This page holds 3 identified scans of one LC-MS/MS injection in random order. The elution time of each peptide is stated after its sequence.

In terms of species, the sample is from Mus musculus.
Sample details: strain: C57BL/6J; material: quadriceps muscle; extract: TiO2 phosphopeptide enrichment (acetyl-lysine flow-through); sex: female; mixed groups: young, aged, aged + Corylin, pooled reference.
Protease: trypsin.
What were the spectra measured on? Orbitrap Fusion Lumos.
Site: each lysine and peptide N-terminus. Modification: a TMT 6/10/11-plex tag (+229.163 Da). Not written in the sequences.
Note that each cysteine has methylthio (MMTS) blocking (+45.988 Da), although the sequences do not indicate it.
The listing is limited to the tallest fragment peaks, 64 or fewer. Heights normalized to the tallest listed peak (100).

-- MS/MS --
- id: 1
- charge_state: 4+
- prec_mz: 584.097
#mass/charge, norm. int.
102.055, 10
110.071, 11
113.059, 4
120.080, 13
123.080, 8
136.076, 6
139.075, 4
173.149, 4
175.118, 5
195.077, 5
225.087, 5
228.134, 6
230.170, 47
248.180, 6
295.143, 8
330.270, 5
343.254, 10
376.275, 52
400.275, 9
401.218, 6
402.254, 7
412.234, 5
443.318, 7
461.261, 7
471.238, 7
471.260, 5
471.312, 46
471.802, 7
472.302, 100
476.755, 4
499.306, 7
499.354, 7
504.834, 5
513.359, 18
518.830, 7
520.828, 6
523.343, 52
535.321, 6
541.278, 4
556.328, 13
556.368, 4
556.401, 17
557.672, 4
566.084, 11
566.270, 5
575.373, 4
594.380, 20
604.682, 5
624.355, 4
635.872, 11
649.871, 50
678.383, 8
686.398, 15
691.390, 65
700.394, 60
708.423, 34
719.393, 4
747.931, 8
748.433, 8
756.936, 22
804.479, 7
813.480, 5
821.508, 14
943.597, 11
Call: LKGADPEETILNAFK
Match probability: 0.99
Assignments:
imm E 102.055
imm F 120.080
internal-LN 228.134
tag ion 230.170
b1 343.254
y1 376.275
b5++ 472.302
b6++ 520.828
y2 523.343
y3 594.380
b8++ 649.871
y4-NH3 691.390
b9++ 700.394
y4 708.423
b10-H2O++ 747.931
b10-H2O++ isotope 748.433
b10++ 756.936
y5-NH3 804.479
b11++ 813.480
y5 821.508
b5 943.597
RT (min): 74.5

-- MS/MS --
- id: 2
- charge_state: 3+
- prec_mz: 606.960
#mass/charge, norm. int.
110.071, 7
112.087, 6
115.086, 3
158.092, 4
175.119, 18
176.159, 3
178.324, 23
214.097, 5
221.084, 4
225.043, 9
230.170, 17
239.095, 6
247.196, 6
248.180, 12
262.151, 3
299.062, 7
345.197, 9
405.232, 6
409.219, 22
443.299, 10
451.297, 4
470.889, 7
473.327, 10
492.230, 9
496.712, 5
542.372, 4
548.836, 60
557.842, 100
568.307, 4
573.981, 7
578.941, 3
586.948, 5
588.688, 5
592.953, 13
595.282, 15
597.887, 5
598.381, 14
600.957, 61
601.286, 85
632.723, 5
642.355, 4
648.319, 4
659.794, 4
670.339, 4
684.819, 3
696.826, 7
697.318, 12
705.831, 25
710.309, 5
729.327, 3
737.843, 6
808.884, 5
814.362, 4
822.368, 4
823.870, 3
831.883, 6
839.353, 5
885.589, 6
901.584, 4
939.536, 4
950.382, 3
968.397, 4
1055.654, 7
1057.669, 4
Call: DRGHREEGEDFSR
Match probability: 0.99
Assignments:
imm H 110.071
imm R-NH3 112.087
y1-NH3 158.092
y1 175.119
tag ion 230.170
y2 262.151
b1 345.197
y3 409.219
y12+++ 492.230
prec-H2O+++ 600.957
prec-NH3+++ 601.286
b9++ 648.319
y11++ 659.794
b10-H2O++ 696.826
b10-NH3++ 697.318
b10++ 705.831
y6 710.309
y12-NH3++ 729.327
y12++ 737.843
b12-NH3++ 814.362
y7 839.353
y8-H2O 950.382
y8 968.397
RT (min): 12.7

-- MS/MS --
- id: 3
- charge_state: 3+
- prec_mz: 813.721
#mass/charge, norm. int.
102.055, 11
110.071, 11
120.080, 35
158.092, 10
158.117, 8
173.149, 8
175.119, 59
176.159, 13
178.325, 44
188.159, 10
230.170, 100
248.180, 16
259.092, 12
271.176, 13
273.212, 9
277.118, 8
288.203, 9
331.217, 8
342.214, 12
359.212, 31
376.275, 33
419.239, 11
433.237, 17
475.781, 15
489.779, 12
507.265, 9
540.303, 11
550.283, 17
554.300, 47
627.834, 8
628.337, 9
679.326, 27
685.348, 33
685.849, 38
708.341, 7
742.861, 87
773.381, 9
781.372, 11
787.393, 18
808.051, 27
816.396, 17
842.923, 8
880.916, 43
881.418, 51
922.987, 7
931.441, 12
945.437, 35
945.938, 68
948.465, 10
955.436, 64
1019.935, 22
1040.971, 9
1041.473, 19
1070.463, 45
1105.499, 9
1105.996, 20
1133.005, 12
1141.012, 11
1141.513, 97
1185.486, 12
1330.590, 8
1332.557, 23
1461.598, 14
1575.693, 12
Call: ECKIEFDDFEECLLR
Match probability: 0.99
Assignments:
imm E 102.055
imm F 120.080
y1-NH3 158.092
y1 175.119
tag ion 230.170
internal-EE 259.092
y2-NH3 271.176
internal-EF 277.118
y2 288.203
a1 331.217
b1 359.212
b3++ 433.237
b4++ 489.779
internal-CK 507.265
y4 550.283
b5++ 554.300
b6++ 627.834
b6++ isotope 628.337
y5 679.326
b7++ 685.348
b7++ isotope 685.849
b8++ 742.861
prec-NH3+++ 808.051
b9++ 816.396
b10++ 880.916
b10++ isotope 881.418
b11++ 945.437
b11++ isotope 945.938
y7 955.436
b12++ 1019.935
y14++ 1040.971
y14++ isotope 1041.473
y8 1070.463
y9 1185.486
y10 1332.557
y11 1461.598
RT (min): 83.2